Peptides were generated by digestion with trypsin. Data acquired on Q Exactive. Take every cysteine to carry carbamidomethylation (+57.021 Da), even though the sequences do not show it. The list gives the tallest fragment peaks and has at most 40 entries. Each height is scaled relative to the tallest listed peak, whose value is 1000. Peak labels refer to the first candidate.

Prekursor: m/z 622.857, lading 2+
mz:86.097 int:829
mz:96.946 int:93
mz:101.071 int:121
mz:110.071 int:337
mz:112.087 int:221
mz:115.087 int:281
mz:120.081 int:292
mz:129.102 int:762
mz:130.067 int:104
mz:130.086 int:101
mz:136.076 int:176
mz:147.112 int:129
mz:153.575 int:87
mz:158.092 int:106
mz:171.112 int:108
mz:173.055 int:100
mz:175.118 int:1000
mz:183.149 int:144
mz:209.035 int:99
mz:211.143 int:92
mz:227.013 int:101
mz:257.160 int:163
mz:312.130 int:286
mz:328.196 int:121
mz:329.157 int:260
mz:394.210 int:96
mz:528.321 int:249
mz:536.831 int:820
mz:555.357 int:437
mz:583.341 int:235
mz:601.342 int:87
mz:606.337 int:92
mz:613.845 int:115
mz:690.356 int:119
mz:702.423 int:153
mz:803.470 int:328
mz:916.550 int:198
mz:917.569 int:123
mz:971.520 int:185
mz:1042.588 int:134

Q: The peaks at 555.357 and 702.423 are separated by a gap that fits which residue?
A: They sit 147.066 apart, and that matches phenylalanine (F) (residue mass 147.068).

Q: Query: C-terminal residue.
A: R, arginine.

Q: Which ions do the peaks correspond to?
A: 175.118 = y1 +R, 555.357 = y5, 702.423 = y6 +F, 803.470 = y7 +T, 916.550 = y8 +L, 536.831 = y9++ +R, 173.055 = b2 +GD, 329.157 = b3 +R, 690.356 = b6 +LTF, 394.210 = b7++ +P, 971.520 = b9 +LA, 158.092 = y1-NH3, 257.160 = y2-NH3, 328.196 = y3-NH3, 528.321 = y9-NH3++, 312.130 = b3-NH3, 613.845 = precursor-H2O++, 171.112 = int(AV), 183.149 = int(PL-CO), 211.143 = int(PL), 86.097 = immonium L/I, 112.087 = immonium R-NH3, 120.081 = immonium F

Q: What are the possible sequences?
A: GDRLTFPLAVR
Est. probability: 0.99

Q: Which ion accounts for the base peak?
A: That's y1 at m/z 175.118, in other words the last residue (R), charge 1+.

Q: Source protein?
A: Putative Ubiquinone/menaquinone biosynthesis methyltransferase UbiE (NITMOv2_4119, A0A0K2GHU6), residues 268 to 278.

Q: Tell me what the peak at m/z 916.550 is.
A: It is y8 at m/z 916.550: the last 8 residues (LTFPLAVR), charge 1+.